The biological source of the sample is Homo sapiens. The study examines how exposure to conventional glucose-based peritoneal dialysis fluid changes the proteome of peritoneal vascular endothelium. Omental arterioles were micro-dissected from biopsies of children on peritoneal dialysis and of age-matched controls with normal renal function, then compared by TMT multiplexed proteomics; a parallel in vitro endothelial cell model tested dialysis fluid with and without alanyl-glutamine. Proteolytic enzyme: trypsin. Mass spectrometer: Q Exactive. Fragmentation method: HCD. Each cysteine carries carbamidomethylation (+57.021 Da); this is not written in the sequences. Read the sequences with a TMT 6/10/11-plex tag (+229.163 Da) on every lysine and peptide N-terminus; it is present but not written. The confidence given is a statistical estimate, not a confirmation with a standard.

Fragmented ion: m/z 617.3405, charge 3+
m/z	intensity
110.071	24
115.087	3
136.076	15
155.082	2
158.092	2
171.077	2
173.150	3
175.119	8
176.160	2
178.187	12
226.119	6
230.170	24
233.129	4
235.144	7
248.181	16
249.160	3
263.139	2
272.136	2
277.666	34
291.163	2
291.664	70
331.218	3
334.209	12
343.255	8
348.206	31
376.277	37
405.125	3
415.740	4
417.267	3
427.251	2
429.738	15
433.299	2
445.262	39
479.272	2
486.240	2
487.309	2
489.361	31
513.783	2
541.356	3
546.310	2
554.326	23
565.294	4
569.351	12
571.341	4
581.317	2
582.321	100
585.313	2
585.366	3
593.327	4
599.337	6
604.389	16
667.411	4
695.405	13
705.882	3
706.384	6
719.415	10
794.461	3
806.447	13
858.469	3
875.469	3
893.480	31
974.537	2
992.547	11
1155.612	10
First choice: TNHIYVSSDDIK [99%]
Modified residues: only the fixed ones; Elemental formula: C76[13C]8H134N18[15N]2O26; Precursor error: +0.5 ppm; Cleavages seen: 11 of 11; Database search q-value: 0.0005; Taxon: Homo sapiens; Neutral mass: 1849.000 Da
Annotation: 582.321 b3+; 291.664 b3++; 445.262 b2+; 376.277 y1+; 348.206 b4++; 489.361 y2+; 893.480 y6+; 230.170 cleaved tag; 110.071 imm. H; 554.326 a3+; 604.389 y3+; 429.738 b5++; 136.076 imm. Y; 806.447 y5+; 695.405 b4+; 992.547 y7+; 719.415 y4+; 1155.612 y8+; 235.144 int(YV-CO); 667.411 a4+; 565.294 b3-NH3+; 405.125 int(SSDD); 858.469 b5+; 875.469 y6-H2O+; 417.267 a2+; 331.218 b1+; 263.139 int(YV); 513.783 b7-H2O++; 427.251 b2-H2O+; 479.272 b6++; 974.537 y7-H2O+